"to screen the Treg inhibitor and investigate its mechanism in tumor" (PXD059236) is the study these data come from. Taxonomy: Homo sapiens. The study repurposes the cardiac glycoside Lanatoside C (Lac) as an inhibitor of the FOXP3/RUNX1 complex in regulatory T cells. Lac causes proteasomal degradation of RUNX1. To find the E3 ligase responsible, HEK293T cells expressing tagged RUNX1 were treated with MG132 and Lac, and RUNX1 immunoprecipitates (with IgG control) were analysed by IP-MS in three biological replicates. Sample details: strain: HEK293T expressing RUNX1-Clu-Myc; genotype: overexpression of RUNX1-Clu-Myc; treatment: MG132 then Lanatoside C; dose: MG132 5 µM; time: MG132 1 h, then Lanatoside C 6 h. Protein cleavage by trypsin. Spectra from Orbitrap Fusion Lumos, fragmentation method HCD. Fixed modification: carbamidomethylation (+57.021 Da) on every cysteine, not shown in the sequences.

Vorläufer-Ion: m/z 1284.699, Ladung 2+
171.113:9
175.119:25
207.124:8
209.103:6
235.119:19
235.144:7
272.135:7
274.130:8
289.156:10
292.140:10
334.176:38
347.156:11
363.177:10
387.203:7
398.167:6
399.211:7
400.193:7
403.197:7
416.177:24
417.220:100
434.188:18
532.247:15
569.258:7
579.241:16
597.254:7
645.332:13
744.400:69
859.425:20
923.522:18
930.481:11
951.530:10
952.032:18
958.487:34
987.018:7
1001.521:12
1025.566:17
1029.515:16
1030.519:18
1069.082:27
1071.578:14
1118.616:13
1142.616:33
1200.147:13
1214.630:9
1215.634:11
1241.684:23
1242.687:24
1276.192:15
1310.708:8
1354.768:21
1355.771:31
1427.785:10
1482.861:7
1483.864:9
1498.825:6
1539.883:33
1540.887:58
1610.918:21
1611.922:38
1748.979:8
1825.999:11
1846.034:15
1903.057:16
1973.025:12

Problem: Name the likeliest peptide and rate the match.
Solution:
* VAYVSFGPHAGKLVAIVDVIDQNR	confident

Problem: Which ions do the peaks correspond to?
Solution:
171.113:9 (b2)
175.119:25 (y1)
207.124:8 (int PH-CO)
209.103:6 (int HA)
235.119:19 (int PH)
235.144:7 (?)
272.135:7 (y2-NH3)
274.130:8 (?)
289.156:10 (?)
292.140:10 (int GPH)
334.176:38 (b3)
347.156:11 (?)
363.177:10 (int GPHA)
387.203:7 (?)
398.167:6 (?)
399.211:7 (y3-H2O)
400.193:7 (y3-NH3)
403.197:7 (?)
416.177:24 (?)
417.220:100 (y3)
434.188:18 (?)
532.247:15 (y4)
569.258:7 (?)
579.241:16 (?)
597.254:7 (?)
645.332:13 (y5)
744.400:69 (y6)
859.425:20 (y7)
923.522:18 (?)
930.481:11 (?)
951.530:10 (y18^2+)
952.032:18 (y18^2+ iso1)
958.487:34 (?)
987.018:7 (?)
1001.521:12 (a10)
1025.566:17 (?)
1029.515:16 (b10)
1030.519:18 (b10 iso1)
1069.082:27 (?)
1071.578:14 (y9)
1118.616:13 (?)
1142.616:33 (y10)
1200.147:13 (?)
1214.630:9 (b12)
1215.634:11 (b12 iso1)
1241.684:23 (y11)
1242.687:24 (y11 iso1)
1276.192:15 (precursor-NH3^2+)
1310.708:8 (?)
1354.768:21 (y12)
1355.771:31 (y12 iso1)
1427.785:10 (?)
1482.861:7 (y13)
1483.864:9 (y13 iso1)
1498.825:6 (?)
1539.883:33 (y14)
1540.887:58 (y14 iso1)
1610.918:21 (b16)
1611.922:38 (b16 iso1)
1748.979:8 (?)
1825.999:11 (?)
1846.034:15 (?)
1903.057:16 (?)
1973.025:12 (?)